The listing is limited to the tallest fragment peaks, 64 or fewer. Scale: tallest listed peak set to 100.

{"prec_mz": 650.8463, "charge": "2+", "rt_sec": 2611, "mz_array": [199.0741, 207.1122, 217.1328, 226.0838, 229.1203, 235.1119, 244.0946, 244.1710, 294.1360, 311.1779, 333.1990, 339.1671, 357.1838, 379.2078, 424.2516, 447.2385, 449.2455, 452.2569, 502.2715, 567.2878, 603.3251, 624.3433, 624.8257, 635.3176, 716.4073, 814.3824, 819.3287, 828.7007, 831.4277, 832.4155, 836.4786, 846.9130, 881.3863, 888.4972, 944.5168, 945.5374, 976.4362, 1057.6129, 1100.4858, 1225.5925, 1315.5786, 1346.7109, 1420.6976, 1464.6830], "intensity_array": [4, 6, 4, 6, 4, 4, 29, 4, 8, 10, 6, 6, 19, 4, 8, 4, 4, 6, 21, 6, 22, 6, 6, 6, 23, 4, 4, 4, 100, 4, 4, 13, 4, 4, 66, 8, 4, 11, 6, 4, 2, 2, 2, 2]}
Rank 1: ENIIDLTNVNR
Est. probability: 99%
Close rivals: n/a
PTMs: none; Formula: C54H93N17O20; Precursor error: -0.2 ppm; Matched intensity: 66%; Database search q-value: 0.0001; Measured neutral mass: 1299.678 Da; Order taken from the database: E1-N2, N8-R11
Annotation:
831.4277 → y7
944.5168 → y8
244.0946 → b2
716.4073 → y6
603.3251 → y5
502.2715 → y4
357.1838 → b3
1057.6129 → y9
226.0838 → b2-18
339.1671 → b3-18
567.2878 → b5-18
452.2569 → b4-18
229.1203 → internal-ID

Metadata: Protease for the digest: trypsin.